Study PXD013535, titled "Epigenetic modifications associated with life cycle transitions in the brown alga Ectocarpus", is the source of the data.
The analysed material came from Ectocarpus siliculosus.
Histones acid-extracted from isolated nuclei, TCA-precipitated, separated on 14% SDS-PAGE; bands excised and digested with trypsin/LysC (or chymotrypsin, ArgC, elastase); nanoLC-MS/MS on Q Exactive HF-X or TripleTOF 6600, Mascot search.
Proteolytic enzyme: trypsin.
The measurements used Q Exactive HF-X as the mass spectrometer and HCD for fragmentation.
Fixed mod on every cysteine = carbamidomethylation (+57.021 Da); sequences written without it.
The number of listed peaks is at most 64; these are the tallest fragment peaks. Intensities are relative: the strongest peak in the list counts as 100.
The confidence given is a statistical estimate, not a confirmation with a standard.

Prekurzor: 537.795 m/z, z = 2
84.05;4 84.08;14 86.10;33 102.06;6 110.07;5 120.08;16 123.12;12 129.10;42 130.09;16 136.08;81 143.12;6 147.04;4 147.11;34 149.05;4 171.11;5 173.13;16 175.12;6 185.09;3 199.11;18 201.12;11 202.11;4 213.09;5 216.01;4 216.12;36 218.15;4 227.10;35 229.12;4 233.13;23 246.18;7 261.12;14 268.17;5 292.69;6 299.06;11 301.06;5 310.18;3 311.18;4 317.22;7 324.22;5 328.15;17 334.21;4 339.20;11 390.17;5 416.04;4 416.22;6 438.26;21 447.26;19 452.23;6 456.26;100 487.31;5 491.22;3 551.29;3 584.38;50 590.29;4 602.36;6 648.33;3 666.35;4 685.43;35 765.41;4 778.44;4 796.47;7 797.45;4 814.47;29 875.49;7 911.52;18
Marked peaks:
* 147.11 = y1 +K
* 246.18 = y2 +V
* 317.22 = y3 +A
* 584.38 = y6 +PGL
* 292.69 = y6++
* 685.43 = y7 +T
* 814.47 = y8 +E
* 911.52 = y9 +P
* 456.26 = y9++
* 261.12 = b2 +YP
* 390.17 = b3 +E
* 491.22 = b4 +T
* 129.10 = y1-H2O
* 130.09 = y1-NH3
* 334.21 = y7-H2O++
* 447.26 = y9-H2O++
* 233.13 = a2
* 143.12 = internal GL-CO
* 171.11 = internal GL
* 199.11 = internal TP
* 227.10 = internal PE
* 268.17 = internal PGL
* 328.15 = internal PET
* 339.20 = internal PGLA
* 84.05 = imm. E-H2O
* 84.08 = imm. K-NH3
* 86.10 = imm. L/I
* 102.06 = imm. E
* 136.08 = imm. Y
Peptide candidates:
#1 YPETPGLAVK (very strong, 99%)
Modified residues: none; Elemental formula: C50H79N11O15; Share of listed intensity explained: 72%; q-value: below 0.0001; Protein match: Thylakoid lumen 15.0 kDa protein (oec?, D8LD75); Taxon: Ectocarpus siliculosus; Residues the ladder does not order: P5-L7